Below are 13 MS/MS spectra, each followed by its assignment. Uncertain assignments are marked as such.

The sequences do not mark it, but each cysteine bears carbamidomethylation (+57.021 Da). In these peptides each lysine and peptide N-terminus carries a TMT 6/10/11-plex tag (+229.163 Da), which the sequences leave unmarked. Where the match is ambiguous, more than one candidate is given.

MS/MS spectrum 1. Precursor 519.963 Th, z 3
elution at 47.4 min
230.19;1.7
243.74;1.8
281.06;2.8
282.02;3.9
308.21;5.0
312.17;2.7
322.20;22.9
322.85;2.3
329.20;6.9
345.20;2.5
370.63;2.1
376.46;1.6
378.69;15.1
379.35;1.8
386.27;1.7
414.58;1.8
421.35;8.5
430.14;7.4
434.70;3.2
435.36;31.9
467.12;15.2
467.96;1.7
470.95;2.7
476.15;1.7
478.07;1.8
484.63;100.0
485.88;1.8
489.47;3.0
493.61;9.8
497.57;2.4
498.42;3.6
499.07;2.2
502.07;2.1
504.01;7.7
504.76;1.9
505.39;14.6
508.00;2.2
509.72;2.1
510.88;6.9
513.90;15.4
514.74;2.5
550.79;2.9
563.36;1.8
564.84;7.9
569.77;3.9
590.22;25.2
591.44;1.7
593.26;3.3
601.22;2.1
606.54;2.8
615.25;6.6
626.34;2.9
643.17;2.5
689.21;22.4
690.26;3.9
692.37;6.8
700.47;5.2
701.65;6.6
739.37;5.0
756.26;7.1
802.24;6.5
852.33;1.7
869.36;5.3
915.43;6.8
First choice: RGAEIIVCTPGR (0.99)
Elemental formula: C63[13C]4H117N20[15N]O19S | Species: Mus musculus | Measured neutral mass: 1556.867 Da
Explained peaks:
b4^2 322.20
y3 329.20
y6^2 345.20
b5^2 378.69
y4 430.14
b6^2 435.36
b7^2 484.63
b8^2 564.84
y5 590.22
b4 643.17
y6 689.21
y6 M+1 690.26
b11^2 692.37
b5 756.26
y7 802.24
b6 869.36
y8 915.43

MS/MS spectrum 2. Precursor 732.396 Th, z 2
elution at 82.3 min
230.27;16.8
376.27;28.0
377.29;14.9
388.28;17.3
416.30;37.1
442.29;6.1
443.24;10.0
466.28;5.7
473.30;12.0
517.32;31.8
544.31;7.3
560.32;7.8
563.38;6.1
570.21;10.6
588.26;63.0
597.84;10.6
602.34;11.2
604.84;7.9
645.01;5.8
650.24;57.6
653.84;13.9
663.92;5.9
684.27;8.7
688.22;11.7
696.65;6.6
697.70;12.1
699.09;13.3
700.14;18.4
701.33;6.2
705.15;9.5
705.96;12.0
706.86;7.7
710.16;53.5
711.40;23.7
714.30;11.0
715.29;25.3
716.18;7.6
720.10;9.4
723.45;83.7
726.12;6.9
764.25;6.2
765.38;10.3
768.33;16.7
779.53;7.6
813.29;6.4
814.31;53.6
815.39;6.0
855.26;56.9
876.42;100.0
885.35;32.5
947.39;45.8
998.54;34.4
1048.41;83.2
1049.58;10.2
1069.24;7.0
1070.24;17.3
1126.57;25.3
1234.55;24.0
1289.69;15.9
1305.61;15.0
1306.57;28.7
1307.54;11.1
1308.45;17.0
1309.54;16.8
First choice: WTAPEAIQYR (0.99)
Elemental formula: C65[13C]4H103N16[15N]O18 | Measured neutral mass: 1462.777 Da
Explained peaks:
a1 388.28
b1 416.30
y3 466.28
b2 517.32
a3 560.32
b3-H2O 570.21
b3 588.26
y5 650.24
parent-H2O^2 723.45
y6 779.53
b5 814.31
b5 M+1 815.39
y7 876.42
b6 885.35
y8 947.39
b7 998.54
y9 1048.41
y9 M+1 1049.58
b8 1126.57
b9 1289.69

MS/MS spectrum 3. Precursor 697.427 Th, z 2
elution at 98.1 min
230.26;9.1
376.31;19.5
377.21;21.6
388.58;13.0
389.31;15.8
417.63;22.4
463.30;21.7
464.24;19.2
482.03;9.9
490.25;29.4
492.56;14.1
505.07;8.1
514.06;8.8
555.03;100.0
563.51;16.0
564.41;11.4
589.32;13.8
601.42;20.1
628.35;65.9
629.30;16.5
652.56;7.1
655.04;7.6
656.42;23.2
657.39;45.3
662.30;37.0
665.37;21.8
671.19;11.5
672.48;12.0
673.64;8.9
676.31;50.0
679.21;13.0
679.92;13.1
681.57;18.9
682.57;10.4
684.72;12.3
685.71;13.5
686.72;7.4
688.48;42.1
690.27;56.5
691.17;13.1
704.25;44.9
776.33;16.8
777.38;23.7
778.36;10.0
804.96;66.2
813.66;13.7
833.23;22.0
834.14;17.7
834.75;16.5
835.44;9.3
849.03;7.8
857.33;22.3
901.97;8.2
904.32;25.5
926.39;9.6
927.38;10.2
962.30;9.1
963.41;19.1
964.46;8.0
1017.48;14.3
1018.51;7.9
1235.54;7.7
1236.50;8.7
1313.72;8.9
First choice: FIVDSLNK (0.85); FLVDSINK (0.15)
Elemental formula: C59[13C]8H110N12[15N]2O17 | Measured neutral mass: 1392.839 Da
Explained peaks (best match):
y1 376.31
b1 377.21
y2 or b2 490.25
b3 589.32
parent-H2O^2 688.48
y4 690.27
y4 M+1 691.17
b4 704.25
y5 804.96
y6 or b6 904.32
y7 1017.48

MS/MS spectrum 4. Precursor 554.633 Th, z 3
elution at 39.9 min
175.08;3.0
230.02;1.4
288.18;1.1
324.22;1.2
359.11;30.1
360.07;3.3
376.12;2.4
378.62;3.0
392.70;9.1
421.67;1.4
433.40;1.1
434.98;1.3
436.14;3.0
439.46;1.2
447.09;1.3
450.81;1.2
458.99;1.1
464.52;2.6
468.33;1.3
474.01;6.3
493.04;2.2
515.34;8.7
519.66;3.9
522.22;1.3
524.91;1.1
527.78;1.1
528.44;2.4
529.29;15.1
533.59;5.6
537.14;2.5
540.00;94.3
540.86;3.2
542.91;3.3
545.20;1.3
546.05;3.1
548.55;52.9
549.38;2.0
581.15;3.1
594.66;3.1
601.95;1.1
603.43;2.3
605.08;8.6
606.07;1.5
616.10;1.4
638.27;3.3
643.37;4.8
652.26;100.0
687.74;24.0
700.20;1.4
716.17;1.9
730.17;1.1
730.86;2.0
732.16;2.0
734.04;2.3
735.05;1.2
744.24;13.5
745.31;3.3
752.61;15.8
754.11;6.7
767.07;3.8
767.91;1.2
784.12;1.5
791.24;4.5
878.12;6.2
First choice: RVLGESGEMDALR (0.99)
Elemental formula: C66[13C]4H121N20[15N]O23S | Measured neutral mass: 1660.877 Da
Explained peaks:
y1 175.08
y3 359.11
y3 M+1 360.07
b5^2 392.70
b6^2 436.14
b7^2 464.52
y4 474.01
b8^2 529.29
parent-H2O^3 548.55
b9^2 594.66
y5 605.08
y5 M+1 606.07
b4-NH3 638.27
b10^2 652.26
b11^2 687.74
y6 734.04
y6 M+1 735.05
b12^2 744.24
y7 791.24
y8 878.12

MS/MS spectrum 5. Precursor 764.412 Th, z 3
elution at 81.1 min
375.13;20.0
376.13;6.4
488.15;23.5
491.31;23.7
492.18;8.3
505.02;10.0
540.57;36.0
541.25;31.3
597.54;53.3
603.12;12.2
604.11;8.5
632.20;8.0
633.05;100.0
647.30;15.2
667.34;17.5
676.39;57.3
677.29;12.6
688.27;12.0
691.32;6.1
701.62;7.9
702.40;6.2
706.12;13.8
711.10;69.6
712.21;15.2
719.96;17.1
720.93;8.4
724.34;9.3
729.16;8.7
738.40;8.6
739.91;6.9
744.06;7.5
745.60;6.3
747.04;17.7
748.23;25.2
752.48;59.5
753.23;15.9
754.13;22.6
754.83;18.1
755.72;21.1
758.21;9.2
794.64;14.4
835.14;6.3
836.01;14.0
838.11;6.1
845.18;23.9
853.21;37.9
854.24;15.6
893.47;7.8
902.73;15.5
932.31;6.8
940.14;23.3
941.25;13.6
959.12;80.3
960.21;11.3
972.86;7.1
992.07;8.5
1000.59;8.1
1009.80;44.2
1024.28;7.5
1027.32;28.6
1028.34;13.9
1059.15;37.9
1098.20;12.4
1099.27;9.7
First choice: FHPLAADVLASSSYDLTVR (0.99)
Elemental formula: C101[13C]4H164N25[15N]O31 | Species: Mus musculus | Measured neutral mass: 2290.214 Da
Explained peaks:
y3 375.13
y3 M+1 376.13
y4 488.15
b7^2 491.31
b8^2 or y10-H2O^2 540.57
b9^2 597.54
y5 603.12
b10^2 633.05
b11-H2O^2 667.34
b11^2 676.39
b12^2 719.96
b4 724.34
y14-H2O^2 739.91
y6-H2O 748.23
parent-H2O^3 758.21
b14-H2O^2 836.01
y7 853.21
y7 M+1 854.24
b15-H2O^2 893.47
b16^2 959.12
b17-H2O^2 1000.59
b17^2 1009.80
y9 1027.32
y9 M+1 1028.34
b18^2 1059.15

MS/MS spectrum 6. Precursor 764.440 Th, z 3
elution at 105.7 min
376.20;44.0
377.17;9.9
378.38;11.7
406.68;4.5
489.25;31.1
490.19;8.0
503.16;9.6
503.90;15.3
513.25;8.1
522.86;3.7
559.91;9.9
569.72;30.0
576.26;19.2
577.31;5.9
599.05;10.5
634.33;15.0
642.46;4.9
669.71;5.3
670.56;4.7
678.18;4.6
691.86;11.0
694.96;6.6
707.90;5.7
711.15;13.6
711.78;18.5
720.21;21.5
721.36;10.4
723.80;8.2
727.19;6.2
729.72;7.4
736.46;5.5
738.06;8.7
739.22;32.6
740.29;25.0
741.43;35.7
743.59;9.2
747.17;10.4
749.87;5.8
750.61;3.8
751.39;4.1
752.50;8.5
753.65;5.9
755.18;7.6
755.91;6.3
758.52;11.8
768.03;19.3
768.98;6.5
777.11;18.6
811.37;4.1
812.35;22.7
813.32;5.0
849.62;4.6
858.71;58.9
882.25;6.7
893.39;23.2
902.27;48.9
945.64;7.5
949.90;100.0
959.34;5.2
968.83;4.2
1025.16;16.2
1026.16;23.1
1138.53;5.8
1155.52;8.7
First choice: VGVFSYGSGLAATLYSLK (0.90)
Elemental formula: C102[13C]8H173N21[15N]2O29 | Species: Mus musculus | Measured neutral mass: 2290.298 Da
Explained peaks:
y1 376.20
y1 M+1 377.17
y2 489.25
y2 M+1 490.19
y3 576.26
y3 M+1 577.31
b10^2 599.05
b11^2 634.33
b12^2 669.71
b13^2 720.21
y4 739.22
parent-H2O^3 758.52
b14-H2O^2 768.03
b14^2 777.11
b15^2 858.71
b6 882.25
b16^2 902.27

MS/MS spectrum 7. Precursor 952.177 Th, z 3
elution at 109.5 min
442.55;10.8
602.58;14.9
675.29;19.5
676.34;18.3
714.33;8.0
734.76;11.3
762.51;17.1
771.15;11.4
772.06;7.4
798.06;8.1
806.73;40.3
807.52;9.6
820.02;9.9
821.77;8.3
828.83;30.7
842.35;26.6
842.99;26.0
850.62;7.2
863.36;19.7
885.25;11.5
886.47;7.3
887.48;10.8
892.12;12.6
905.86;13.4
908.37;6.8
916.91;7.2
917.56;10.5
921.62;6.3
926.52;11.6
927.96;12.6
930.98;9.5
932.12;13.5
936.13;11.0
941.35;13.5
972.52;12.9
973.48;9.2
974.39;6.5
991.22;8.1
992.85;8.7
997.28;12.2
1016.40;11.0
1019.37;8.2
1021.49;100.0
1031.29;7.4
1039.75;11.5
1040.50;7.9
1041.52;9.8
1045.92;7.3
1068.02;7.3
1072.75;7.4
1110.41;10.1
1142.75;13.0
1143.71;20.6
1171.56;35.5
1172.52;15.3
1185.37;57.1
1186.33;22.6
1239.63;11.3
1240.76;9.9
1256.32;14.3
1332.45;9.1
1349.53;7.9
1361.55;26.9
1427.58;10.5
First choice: CANPLVLLEFHCPTPQICVK (0.90)
Elemental formula: C122[13C]8H210N30[15N]2O33S3 | Species: Mus musculus | Measured neutral mass: 2853.509 Da
Explained peaks:
y10^2 734.76
b11^2 762.51
b12^2 842.35
b14^2 941.35
b17^2 or b8 1110.41
y8 1171.56
y8 M+1 1172.52
b9 1239.63
b9 M+1 1240.76

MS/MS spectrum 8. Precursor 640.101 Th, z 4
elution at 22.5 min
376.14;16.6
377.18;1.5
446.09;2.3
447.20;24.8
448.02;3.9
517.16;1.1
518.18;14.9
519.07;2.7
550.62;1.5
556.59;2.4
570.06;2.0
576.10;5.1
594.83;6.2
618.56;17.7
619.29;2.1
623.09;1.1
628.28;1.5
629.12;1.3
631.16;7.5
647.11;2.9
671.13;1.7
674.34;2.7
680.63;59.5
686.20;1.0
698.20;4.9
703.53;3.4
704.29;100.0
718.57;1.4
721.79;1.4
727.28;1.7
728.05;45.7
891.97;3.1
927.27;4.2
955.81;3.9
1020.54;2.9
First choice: AEHSAGKPTAGTTDAGEAAK (0.90)
Elemental formula: C100[13C]12H184N27[15N]3O37 | Species: Mus musculus | Measured neutral mass: 2556.375 Da
Explained peaks:
y1 376.14
y1 M+1 377.18
y2 447.20
y2 M+1 448.02
y3 518.18
y3 M+1 519.07
b15^3 or b8^2 618.56
b17^3 680.63
y5 704.29
b19^3 728.05
b14^2 891.97
b15^2 927.27
b16^2 955.81
b17^2 1020.54

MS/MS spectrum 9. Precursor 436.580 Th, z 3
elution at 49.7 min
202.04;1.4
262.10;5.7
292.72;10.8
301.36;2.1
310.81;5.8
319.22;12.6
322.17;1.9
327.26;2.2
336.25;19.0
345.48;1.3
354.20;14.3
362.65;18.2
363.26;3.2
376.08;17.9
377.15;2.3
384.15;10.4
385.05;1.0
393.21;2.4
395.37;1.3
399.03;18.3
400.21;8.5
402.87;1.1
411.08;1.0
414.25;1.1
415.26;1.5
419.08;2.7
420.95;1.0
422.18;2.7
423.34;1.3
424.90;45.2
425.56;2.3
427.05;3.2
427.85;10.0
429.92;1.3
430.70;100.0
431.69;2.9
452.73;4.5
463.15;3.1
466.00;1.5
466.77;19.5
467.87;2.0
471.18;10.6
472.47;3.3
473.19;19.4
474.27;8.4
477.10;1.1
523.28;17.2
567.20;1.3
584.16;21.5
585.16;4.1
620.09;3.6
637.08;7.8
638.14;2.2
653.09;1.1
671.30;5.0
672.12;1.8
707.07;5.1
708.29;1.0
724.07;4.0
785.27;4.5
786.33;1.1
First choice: ALGLSNFNSR (0.99)
Elemental formula: C54[13C]4H95N16[15N]O17 | Species: Mus musculus | Measured neutral mass: 1306.718 Da
Explained peaks:
b4^2 292.72
y5^2 319.22
b5^2 336.25
y6^2 362.65
y3 376.08
y3 M+1 377.15
b6-H2O^2 384.15
b6^2 393.21
y7^2 419.08
parent-H2O^3 430.70
b7^2 466.77
b3 471.18
y4 523.28
b4 584.16
b4 M+1 585.16
y5 637.08
y5 M+1 638.14
b5 671.30
b5 M+1 672.12
b6 785.27
b6 M+1 786.33

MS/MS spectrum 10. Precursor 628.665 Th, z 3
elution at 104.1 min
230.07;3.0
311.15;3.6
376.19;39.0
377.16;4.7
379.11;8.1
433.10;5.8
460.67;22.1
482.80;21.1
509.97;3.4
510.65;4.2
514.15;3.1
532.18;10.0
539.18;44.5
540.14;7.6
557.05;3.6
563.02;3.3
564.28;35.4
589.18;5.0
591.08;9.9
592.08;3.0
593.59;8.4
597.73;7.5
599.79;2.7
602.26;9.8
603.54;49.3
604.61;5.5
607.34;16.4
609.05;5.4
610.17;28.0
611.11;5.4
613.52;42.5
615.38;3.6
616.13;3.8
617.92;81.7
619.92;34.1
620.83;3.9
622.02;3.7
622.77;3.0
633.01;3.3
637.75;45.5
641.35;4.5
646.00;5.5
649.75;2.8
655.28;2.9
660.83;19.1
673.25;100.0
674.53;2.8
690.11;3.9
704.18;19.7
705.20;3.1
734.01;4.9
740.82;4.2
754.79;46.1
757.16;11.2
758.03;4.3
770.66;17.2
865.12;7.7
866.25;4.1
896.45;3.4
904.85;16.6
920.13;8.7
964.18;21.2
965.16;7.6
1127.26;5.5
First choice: GVNSFMVYM(ox)AYK (0.99)
Elemental formula: C81[13C]8H136N16[15N]2O22S2 | Species: Mus musculus | Measured neutral mass: 1882.973 Da
Explained peaks:
y1 376.19
y1 M+1 377.16
y4^2 379.11
b6^2 433.10
y5^2 460.67
b7^2 482.80
y2 539.18
y2 M+1 540.14
b8^2 564.28
y3 610.17
y3 M+1 611.11
b9^2 637.75
b10^2 673.25
b11^2 754.79
y4 757.16
y4 M+1 758.03
b6 865.12
b6 M+1 866.25
y5 920.13
b7 964.18
b7 M+1 965.16
b8 1127.26

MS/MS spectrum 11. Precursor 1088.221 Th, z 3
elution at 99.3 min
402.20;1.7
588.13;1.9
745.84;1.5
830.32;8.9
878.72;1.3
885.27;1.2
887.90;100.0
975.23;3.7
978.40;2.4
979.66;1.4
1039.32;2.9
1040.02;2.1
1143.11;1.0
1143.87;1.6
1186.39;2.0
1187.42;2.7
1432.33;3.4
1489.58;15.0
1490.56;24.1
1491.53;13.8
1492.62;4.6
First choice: GDGAELIWDKDDPPAMDFVTSAANLR (0.60); none of these (0.40)
Measured neutral mass: 3261.641 Da
Explained peaks:
b11^2 830.32
b7 885.27
b12^2 887.90
b14-H2O^2 975.23
y9 978.40
y17^2 1039.32
b9 1186.39
y14 1489.58

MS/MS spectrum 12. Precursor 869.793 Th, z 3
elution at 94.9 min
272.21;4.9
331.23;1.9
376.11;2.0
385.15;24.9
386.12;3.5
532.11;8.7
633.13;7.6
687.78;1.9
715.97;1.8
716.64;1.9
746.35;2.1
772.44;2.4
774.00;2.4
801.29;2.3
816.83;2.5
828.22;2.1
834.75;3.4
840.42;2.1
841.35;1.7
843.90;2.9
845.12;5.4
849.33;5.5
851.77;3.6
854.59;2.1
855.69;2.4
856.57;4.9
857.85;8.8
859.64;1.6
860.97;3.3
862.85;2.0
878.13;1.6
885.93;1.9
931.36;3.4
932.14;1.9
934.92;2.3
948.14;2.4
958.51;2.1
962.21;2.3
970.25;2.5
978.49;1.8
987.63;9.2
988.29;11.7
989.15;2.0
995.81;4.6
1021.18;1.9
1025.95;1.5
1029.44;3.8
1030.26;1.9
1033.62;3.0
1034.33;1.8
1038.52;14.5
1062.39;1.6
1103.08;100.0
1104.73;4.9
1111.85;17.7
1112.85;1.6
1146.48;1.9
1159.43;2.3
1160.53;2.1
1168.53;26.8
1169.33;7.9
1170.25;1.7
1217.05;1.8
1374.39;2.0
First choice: TPGSSSVGMLDLGGGSTQITFLPR (0.90)
Elemental formula: C110[13C]4H188N29[15N]O37S | Species: Mus musculus | Measured neutral mass: 2606.357 Da
Explained peaks:
y2 272.21
y3 385.15
y3 M+1 386.12
y4 532.11
y5 633.13
b16^2 816.83
b19^2 988.29
b20-H2O^2 1029.44
b20^2 1038.52
b21-H2O^2 1103.08
b21^2 1111.85
b22^2 1168.53
b12 1374.39

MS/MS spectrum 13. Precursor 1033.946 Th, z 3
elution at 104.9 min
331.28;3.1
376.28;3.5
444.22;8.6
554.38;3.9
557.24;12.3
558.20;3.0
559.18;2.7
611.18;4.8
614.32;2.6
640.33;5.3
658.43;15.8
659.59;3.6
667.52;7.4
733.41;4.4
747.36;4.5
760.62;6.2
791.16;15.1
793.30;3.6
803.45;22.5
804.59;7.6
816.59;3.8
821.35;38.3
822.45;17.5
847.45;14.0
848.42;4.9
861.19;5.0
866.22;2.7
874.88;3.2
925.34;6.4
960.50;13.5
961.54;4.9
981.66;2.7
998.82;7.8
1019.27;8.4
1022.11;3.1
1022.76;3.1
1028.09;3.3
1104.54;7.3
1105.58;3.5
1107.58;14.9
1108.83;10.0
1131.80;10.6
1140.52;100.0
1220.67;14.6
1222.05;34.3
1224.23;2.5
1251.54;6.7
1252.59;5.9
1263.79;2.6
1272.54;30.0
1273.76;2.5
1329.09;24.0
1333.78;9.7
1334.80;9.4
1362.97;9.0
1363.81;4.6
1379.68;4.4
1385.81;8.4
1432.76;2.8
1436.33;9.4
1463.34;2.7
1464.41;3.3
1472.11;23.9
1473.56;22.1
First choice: TIITYPWFQNSSVILFLNKK (0.99)
Elemental formula: C141[13C]12H238N29[15N]3O35 | Measured neutral mass: 3098.816 Da
Explained peaks:
y1 376.28
b2 444.22
y5^2 554.38
b3 557.24
b3 M+1 558.20
b4-H2O 640.33
b4 658.43
b4 M+1 659.59
y7^2 667.52
y2 733.41
b10^2 747.36
b11^2 791.16
b5-H2O 803.45
b5-H2O M+1 804.59
b5 821.35
b5 M+1 822.45
y3 847.45
y3 M+1 848.42
y11^2 861.19
b13-H2O^2 874.88
y4 960.50
y4 M+1 961.54
b7 1104.54
b7 M+1 1105.58
y5 1107.58
y15^2 1140.52
y6 1220.67
y16^2 1222.05
b8 1251.54
b8 M+1 1252.59
y17^2 1272.54
y18^2 1329.09
y7 1333.78
y7 M+1 1334.80
b19^2 1362.97
b9 1379.68
y19^2 1385.81
y8 1432.76

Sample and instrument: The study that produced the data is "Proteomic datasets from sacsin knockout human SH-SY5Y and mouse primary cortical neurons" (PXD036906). The sample was sourced from Mus musculus. The digestion used trypsin. Acquired with CID fragmentation. Fragment tolerance: 0.5 m/z.